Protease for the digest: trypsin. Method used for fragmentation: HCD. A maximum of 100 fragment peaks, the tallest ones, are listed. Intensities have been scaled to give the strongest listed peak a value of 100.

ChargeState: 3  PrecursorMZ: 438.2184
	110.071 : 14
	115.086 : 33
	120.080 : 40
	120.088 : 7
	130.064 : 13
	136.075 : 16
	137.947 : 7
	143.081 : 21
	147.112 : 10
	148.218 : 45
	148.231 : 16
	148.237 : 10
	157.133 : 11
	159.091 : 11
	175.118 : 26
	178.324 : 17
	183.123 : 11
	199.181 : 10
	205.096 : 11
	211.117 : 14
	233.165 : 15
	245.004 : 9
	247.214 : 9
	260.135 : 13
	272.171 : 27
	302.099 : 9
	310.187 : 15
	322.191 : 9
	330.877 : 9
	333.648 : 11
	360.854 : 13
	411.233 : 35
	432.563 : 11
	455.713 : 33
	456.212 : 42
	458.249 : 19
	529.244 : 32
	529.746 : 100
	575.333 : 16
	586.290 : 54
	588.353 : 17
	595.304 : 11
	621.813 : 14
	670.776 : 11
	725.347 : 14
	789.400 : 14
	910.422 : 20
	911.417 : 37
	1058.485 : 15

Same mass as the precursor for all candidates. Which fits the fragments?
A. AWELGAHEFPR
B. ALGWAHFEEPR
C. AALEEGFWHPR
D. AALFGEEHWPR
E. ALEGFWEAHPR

Final answer: D, AALFGEEHWPR. The b and y ion matches total 2 for A, 2 for B, 5 for C, 8 for D and 2 for E.

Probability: 99%
Peak annotations: F immonium at 120.080; y7²⁺ at 455.713; a2 at 115.086; y8²⁺ at 529.244; y2 at 272.171; y1 at 175.118; b2 at 143.081; y7 at 910.422; y3 at 458.249; H immonium at 110.071; y4 at 595.304; W immonium at 159.091